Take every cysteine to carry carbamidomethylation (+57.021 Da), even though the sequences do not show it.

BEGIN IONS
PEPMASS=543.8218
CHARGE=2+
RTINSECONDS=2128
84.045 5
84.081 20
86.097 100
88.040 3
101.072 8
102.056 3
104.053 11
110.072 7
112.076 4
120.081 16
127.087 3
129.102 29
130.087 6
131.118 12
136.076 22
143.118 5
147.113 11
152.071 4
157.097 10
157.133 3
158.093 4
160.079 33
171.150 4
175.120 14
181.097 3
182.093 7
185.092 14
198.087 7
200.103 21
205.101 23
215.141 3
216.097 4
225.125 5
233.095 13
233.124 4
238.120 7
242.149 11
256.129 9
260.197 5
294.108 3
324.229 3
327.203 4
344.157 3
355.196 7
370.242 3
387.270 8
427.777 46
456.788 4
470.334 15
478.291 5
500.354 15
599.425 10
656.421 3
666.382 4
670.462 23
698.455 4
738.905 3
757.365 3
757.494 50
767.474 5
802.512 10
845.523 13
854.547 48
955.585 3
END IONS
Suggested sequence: MTPSAVLVIR
How sure: very strong
Chemical formula: C48H87N13O13S; Calculated monoisotopic mass: 1085.6267 Da; Mass error: +2.2 ppm; Backbone bonds with an ion: 7 of 9; Source protein: Sporulation protein YtfJ (ANACAC_00368, B0M9Z5); Residues: 69-78; Taxon: Anaerostipes caccae
Fragment annotation: imm L/I 86.097 | imm M 104.053 | internal PS-CO 157.097 | y1-NH3 158.093 | y1 175.120 | internal PS 185.092 | a2 205.101 | b2 233.095 | internal PSA-H2O 238.120 | internal PSA 256.129 | internal PSAV 355.196 | y3-NH3 370.242 | y3 387.270 | y8++ 427.777 | y4 500.354 | y5 599.425 | y6 670.462 | y7 757.494 | y8 854.547

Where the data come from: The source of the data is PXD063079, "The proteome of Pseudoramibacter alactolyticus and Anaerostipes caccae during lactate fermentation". The study's record names Anaerostipes caccae and Pseudoramibacter alactolyticus. Proteomics of the chain-elongating bacteria Pseudoramibacter alactolyticus and Anaerostipes caccae grown on lactate with added acetate. For P. alactolyticus, the effect of leaving out acetate on the soluble proteome was also tested by comparing cultures grown on lactate with and without acetate. Recorded for this sample: material: cells; time: mid-exponential phase. Protein cleavage by trypsin. Spectra were acquired by HCD fragmentation; the instrument was Q Exactive.